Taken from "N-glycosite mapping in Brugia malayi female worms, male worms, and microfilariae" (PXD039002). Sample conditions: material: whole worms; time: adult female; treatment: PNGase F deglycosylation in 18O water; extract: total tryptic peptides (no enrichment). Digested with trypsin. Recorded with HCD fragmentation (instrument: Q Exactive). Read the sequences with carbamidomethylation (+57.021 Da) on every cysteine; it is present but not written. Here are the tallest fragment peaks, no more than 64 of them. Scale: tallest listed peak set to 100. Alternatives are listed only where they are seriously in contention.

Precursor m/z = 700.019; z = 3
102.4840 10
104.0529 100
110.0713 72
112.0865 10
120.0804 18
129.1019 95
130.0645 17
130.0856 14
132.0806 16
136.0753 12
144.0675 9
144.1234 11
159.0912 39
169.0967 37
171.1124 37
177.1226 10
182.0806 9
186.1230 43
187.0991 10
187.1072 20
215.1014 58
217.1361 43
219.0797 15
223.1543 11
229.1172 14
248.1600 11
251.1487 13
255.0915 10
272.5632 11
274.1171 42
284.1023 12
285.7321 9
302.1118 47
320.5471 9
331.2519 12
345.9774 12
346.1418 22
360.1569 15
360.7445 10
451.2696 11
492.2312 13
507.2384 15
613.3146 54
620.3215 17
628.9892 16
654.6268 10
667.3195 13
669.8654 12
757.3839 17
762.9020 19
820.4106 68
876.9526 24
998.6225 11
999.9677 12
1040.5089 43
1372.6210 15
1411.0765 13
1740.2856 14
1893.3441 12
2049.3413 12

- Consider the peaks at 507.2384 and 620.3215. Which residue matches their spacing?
  Delta = 113.0831; match: leucine or isoleucine (L/I) (residue mass 113.0841).

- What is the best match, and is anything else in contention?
  VDMIDWLGKPWHLGDSTK (confidence 99%)

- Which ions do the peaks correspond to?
  imm. M 104.0529, imm. H 110.0713, y1-H2O 129.1019, y1-NH3 130.0856, imm. W 159.0912, int. LG 171.1124, int. GK 186.1230, a2 187.1072, b2 215.1014, int. HL-CO 223.1543, int. ID 229.1172, y2 248.1600, int. HL 251.1487, int. DW-CO 274.1171, int. DW 302.1118, b3 346.1418, int. DMI 360.1569, y5 507.2384, y11++ 613.3146, y6 620.3215, y12++ 669.8654, y7 757.3839, y13++ 762.9020, y14++ 820.4106, y15++ 876.9526, y9 1040.5089